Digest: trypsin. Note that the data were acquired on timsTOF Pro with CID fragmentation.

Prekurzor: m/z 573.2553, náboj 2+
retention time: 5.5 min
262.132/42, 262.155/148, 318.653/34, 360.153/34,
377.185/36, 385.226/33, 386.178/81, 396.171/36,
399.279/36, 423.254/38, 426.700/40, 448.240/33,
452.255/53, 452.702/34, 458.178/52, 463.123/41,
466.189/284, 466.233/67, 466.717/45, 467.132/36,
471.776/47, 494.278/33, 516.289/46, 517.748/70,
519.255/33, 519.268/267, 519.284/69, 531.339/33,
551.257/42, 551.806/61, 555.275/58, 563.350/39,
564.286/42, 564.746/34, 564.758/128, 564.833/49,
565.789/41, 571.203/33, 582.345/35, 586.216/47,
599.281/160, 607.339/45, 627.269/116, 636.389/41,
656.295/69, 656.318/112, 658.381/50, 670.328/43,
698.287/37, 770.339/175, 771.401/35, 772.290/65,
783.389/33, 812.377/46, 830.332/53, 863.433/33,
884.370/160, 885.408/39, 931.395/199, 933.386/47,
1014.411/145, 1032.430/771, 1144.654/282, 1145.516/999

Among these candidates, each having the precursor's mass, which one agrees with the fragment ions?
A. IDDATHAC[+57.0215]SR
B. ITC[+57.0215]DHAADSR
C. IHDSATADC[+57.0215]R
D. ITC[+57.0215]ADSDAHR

Choose B, ITC[+57.0215]DHAADSR.

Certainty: confident
Ions assigned: p 1145.516, y9 1032.430, y8^2+ 466.189, y8 931.395, b8 884.370, y2 262.155, y9-H2O 1014.411, b5 627.269, y6 656.318, y7^2+ 386.178, y3 377.185, y3-NH3 360.153, p-NH3^2+ 564.746, y5 519.255